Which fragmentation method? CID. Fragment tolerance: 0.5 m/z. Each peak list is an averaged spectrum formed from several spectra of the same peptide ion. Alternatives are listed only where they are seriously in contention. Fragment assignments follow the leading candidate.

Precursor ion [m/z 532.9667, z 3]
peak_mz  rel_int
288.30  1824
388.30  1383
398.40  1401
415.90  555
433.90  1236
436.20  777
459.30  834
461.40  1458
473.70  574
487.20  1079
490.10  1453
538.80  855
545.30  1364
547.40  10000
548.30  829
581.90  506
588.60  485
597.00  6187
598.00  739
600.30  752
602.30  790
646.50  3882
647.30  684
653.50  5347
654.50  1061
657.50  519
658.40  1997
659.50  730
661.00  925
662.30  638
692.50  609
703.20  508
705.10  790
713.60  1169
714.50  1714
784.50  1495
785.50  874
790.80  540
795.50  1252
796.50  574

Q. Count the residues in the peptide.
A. Number of residues: 13.

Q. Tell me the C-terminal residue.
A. Residue: arginine (R).

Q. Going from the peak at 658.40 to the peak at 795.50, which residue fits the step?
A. Gap of 137.10 observed, consistent with residue mass 137.06 for histidine (H).

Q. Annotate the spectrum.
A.
* 288.30 = y2
* 545.30 = y4
* 658.40 = y5
* 795.50 = y6
* 433.90 = y7++
* 547.40 = y9++
* 597.00 = y10++
* 653.50 = y11++
* 388.30 = b3-NH3
* 487.20 = b4-NH3
* 600.30 = b5-H2O
* 784.50 = b7-H2O
* 461.40 = b8-H2O++
* 581.90 = b10-H2O++
* 646.50 = b11-H2O++
* 398.40 = y6++ or y10+++
* 659.50 = y5 13C
* 785.50 = b7-H2O 13C
* 796.50 = y6 13C

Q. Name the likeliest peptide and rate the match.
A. QYLVNLAHLQEIR
ID confidence: secure

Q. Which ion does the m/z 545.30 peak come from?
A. You are looking at y4 at m/z 545.30, which corresponds to the last 4 residues (QEIR), charge 1+.

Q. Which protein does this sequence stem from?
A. Transcriptional regulatory protein BtsR (btsR, P0AFT5), residues 194 to 206.

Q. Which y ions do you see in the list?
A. y2, y4, y5, y6, y7, y9, y10 and y11.